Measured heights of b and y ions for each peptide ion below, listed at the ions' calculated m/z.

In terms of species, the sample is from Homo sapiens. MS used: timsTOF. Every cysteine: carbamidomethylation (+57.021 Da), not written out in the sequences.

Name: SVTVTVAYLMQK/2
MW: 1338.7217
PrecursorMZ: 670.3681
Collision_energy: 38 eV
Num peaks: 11
387.224 999 b4
406.212 666 y3
488.271 488 b5
519.296 877 y4
658.377 777 b7
682.359 666 y5
753.396 621 y6
852.465 466 y7
953.512 500 y8
1052.581 599 y9
1153.629 100 y10

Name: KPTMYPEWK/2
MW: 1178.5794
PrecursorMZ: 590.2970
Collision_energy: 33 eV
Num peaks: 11
333.192 483 y2
458.243 274 b4
462.235 340 y3
559.287 607 y4
621.307 372 b5
718.359 438 b6
722.351 522 y5
847.402 999 b7
954.439 235 y7
1033.481 268 b8
1051.492 542 y8

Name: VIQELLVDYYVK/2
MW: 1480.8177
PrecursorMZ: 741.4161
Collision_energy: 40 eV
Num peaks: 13
341.218 882 b3
409.245 496 y3
470.261 527 b4
572.308 398 y4
583.345 999 b5
687.335 631 y5
696.429 257 b6
786.403 313 y6
795.497 600 b7
899.487 741 y7
1012.571 141 y8
1141.614 202 y9
1269.672 306 y10

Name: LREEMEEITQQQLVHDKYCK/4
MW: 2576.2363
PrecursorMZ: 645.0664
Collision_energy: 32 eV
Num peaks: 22
307.143 548 y2
470.207 304 y3
528.278 612 b4
531.774 304 y8²⁺
566.271 392 b9²⁺
595.803 612 y9²⁺
598.302 313 y4
659.318 632 b5
713.329 397 y5
723.862 607 y11²⁺
758.359 397 b12²⁺
774.385 407 y12²⁺
788.361 289 b6
830.927 260 y13²⁺
850.388 294 y6
917.403 999 b7
949.456 191 y7
959.970 441 y15²⁺
1030.487 313 b8
1062.540 122 y8
1131.535 245 b9
1190.599 171 y9

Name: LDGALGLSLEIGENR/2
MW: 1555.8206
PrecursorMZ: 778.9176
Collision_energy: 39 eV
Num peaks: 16
229.118 351 b2
289.162 503 y2
357.177 999 b4
418.204 465 y3
470.261 496 b5
475.226 587 y4
527.282 488 b6
588.310 816 y5
717.353 343 y6
727.398 99 b8
830.437 762 y7
840.483 404 b9
917.469 297 y8
1030.553 519 y9
1087.574 404 y10
1200.658 488 y11

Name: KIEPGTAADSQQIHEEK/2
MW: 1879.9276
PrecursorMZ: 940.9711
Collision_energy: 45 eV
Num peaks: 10
371.229 496 b3
405.198 503 y3
542.257 999 y4
655.341 648 y5
697.388 320 b7
883.452 473 b9
911.458 846 y7
970.484 450 b10
998.490 297 y8
1184.554 595 y10

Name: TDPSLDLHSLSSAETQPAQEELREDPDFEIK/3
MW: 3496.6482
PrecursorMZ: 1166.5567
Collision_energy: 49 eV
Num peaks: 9
536.308 194 y4
742.362 591 b7
748.388 897 y6
1079.537 999 b10
1166.551 877 y20²⁺
1166.569 754 b11
1210.067 581 y21²⁺
1324.638 92 b13
1378.654 948 y24²⁺

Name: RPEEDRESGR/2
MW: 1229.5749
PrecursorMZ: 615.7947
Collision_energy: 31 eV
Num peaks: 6
319.172 932 y3
383.204 526 b3
512.246 999 b4
783.374 702 b6
912.417 810 b7
1074.481 675 y9